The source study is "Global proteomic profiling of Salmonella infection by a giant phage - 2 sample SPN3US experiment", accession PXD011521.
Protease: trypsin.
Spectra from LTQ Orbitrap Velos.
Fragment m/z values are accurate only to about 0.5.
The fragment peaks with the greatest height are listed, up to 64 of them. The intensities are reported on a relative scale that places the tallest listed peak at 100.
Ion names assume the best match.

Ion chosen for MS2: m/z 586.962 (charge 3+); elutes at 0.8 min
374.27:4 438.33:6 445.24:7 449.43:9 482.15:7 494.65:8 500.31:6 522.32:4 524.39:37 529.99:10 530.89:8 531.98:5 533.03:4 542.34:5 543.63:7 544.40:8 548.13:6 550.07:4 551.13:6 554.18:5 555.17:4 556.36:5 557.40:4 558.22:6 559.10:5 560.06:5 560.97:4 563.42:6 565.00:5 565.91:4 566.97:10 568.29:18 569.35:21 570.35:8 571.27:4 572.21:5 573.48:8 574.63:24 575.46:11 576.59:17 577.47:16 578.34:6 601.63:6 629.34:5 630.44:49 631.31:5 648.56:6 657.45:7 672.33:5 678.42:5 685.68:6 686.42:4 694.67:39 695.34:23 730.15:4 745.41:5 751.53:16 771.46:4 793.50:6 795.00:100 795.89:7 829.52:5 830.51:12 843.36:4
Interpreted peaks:
mz,ion
568.29,y5
494.65,y9^2+
544.40,y10^2+ +V
630.44,y12^2+ +GD
694.67,y13^2+ +E
751.53,y14^2+ +I
795.00,y15^2+ +S
830.51,y16^2+ +A
500.31,b5
672.33,b7 +GD
771.46,b8 +V
Best hit: VASIEGDVLGSYQHGAR, low, 50%; alternatively VASLEGDVLGSYQHGAR, low, 50%